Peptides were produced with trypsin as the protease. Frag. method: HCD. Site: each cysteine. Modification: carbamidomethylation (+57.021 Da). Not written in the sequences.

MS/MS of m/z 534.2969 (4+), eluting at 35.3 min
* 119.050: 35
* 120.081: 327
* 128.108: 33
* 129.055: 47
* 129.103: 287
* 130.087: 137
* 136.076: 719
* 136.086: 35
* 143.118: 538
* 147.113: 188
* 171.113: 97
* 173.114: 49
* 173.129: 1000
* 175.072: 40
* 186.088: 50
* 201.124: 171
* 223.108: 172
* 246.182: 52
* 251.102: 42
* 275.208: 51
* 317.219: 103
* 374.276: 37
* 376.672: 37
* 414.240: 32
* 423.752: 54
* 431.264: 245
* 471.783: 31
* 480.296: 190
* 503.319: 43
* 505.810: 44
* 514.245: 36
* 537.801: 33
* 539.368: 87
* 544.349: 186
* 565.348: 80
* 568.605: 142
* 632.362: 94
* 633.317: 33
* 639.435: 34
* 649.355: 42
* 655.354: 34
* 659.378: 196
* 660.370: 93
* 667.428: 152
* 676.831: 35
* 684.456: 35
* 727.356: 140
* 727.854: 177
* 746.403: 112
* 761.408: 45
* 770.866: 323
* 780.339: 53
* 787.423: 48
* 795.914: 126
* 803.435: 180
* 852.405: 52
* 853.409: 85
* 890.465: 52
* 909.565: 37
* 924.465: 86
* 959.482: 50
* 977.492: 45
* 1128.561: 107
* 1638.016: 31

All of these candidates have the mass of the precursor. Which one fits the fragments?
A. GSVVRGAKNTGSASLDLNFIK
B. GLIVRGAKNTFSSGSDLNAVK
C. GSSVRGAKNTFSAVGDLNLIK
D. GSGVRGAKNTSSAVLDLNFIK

Answer: B
Compare the matched b and y ions: 1 for A, 17 for B, 2 for C and 1 for D.

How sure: high
Fragment matches: [(147.113, "y1 +K"), (246.182, "y2 +V"), (317.219, "y3 +A"), (431.264, "y4 +N"), (544.349, "y5 +L"), (659.378, "y6 +D"), (746.403, "y7 +S"), (803.435, "y8 +G"), (890.465, "y9 +S"), (977.492, "y10 +S"), (655.354, "y19^3"), (171.113, "b2 +GL"), (539.368, "b5 +IVR"), (667.428, "b7 +GA"), (909.565, "b9 +KN"), (505.810, "b10^2 +T"), (795.914, "b16^2"), (129.103, "y1-H2O"), (130.087, "y1-NH3"), (414.240, "y4-NH3"), (959.482, "y10-H2O"), (143.118, "a2"), (639.435, "a7"), (120.081, "immonium F")]